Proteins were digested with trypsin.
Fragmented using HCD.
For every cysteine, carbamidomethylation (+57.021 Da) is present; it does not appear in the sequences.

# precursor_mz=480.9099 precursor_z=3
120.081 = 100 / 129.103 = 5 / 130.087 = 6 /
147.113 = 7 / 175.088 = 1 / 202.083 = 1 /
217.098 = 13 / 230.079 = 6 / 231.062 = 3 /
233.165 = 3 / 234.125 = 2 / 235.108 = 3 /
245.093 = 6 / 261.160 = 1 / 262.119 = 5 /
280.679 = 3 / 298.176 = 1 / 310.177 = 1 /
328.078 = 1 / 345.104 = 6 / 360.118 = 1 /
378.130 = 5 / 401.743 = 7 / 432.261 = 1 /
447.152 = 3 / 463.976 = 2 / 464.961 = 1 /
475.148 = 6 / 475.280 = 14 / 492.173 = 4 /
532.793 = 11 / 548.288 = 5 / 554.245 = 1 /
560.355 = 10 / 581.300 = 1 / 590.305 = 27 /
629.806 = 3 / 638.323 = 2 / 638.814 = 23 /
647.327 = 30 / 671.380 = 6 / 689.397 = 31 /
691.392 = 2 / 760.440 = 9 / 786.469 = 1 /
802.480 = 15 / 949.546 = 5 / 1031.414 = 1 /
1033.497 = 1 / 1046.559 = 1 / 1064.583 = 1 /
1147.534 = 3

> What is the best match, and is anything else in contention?
FNDDFIETRRK (90%)

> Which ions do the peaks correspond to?
* 120.08 = imm F
* 129.10 = y1-H2O
* 130.09 = y1-NH3
* 147.11 = y1
* 231.06 = int DD
* 233.17 = int FI-CO
* 234.13 = a2
* 245.09 = b2-NH3
* 261.16 = int FI
* 262.12 = b2
* 280.68 = y4++
* 345.10 = int NDD
* 360.12 = b3-NH3
* 401.74 = y6++
* 475.15 = b4-NH3
* 475.28 = y7++
* 492.17 = b4
* 532.79 = y8++
* 560.36 = y4
* 581.30 = y9-H2O++
* 590.31 = y9++
* 638.32 = y10-H2O++
* 638.81 = b10-H2O++
* 647.33 = y10++
* 671.38 = y5-H2O
* 689.40 = y5
* 802.48 = y6
* 949.55 = y7
* 1046.56 = y8-H2O
* 1064.58 = y8

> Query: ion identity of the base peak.
m/z 120.081 = imm F; the immonium ion of phenylalanine.

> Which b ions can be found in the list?
b2 and b4.